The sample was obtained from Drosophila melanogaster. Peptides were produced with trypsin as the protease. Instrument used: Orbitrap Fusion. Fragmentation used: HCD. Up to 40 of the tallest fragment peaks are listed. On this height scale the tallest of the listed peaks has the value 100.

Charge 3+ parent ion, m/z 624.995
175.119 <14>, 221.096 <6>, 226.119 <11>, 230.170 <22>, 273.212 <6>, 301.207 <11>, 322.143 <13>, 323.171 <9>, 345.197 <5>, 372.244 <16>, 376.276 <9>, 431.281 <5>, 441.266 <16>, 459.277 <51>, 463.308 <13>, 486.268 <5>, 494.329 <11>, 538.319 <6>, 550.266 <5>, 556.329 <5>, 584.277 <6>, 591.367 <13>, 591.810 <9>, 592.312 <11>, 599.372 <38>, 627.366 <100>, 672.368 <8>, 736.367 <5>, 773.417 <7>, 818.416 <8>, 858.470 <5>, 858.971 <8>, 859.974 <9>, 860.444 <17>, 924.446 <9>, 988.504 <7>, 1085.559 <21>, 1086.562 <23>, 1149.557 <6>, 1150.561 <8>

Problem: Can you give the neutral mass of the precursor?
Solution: 1871.963 Da, i.e. (m/z − 1.00728) × 3.

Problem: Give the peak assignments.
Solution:
- 175.12: y1
- 226.12: int(PQ)
- 230.17: whole tag
- 273.21: a1
- 301.21: b1
- 323.17: int(PPQ)
- 372.24: b2
- 431.28: a3
- 441.27: b3-H2O
- 459.28: b3
- 486.27: y4-CH4SO
- 538.32: b4-H2O
- 550.27: y4
- 556.33: b4
- 599.37: a5
- 627.37: b5
- 672.37: y6-CH4SO
- 736.37: y6
- 773.42: y7-CH4SO
- 860.44: y8-CH4SO
- 924.45: y8
- 988.50: y9-CH4SO
- 1085.56: y10-CH4SO
- 1086.56: y10-CH4SO iso1
- 1149.56: y10
- 1150.56: y10 iso1

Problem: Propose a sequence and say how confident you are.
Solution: [+229.1629]-AASPAPPQSTSVLM[+15.9949]DR
Confidence: 0.99

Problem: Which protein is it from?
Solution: EG:152A3.3 protein (EG:152A3.3, O46052), residues 176 to 191; number of other genes with the same peptide: 1.

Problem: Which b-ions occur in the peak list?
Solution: b1, b2, b3, b4 and b5.